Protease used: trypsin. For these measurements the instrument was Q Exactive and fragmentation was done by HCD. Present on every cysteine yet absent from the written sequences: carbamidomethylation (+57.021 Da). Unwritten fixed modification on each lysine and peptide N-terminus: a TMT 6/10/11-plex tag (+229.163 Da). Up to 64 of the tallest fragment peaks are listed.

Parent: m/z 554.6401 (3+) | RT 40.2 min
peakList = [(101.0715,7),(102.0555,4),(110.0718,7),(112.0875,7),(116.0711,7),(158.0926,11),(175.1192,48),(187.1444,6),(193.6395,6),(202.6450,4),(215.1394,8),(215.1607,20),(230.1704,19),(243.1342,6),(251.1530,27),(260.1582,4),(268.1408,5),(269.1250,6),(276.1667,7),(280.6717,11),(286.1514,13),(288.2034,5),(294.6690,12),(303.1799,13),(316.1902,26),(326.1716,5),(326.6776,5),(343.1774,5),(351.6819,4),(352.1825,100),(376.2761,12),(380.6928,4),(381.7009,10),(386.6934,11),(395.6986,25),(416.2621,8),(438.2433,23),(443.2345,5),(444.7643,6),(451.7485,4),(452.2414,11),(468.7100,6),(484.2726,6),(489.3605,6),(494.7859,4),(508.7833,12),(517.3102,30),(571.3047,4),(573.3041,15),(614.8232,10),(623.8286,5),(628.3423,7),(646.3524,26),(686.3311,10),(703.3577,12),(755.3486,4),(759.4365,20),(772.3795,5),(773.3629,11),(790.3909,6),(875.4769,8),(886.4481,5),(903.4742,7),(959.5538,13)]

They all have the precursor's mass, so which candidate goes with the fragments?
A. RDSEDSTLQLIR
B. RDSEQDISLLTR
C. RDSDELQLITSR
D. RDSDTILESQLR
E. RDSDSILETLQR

Best fit: E

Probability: 99%
Marked peaks:
101.0715: Q immonium
102.0555: E immonium
112.0875: R-NH3 immonium
158.0926: y1-NH3
175.1192: y1
187.1444: int(TL-CO)
193.6395: b1^2+
215.1394: int(TL)
230.1704: tag ion
243.1342: int(LE)
251.1530: b2^2+
286.1514: y2-NH3
294.6690: b3^2+
303.1799: y2
343.1774: b4-H2O^2+
352.1825: b4^2+
386.6934: b5-H2O^2+
395.6986: b5^2+
416.2621: y3
443.2345: b6-H2O^2+
452.2414: b6^2+
484.2726: b2-NH3
508.7833: b7^2+
517.3102: y4
571.3047: b3-NH3
573.3041: b8^2+
614.8232: b9-H2O^2+
623.8286: b9^2+
628.3423: y5-H2O
646.3524: y5
686.3311: b4-NH3
703.3577: b4
759.4365: y6
772.3795: b5-H2O
773.3629: b5-NH3
790.3909: b5
875.4769: a6
886.4481: b6-NH3
903.4742: b6
959.5538: y8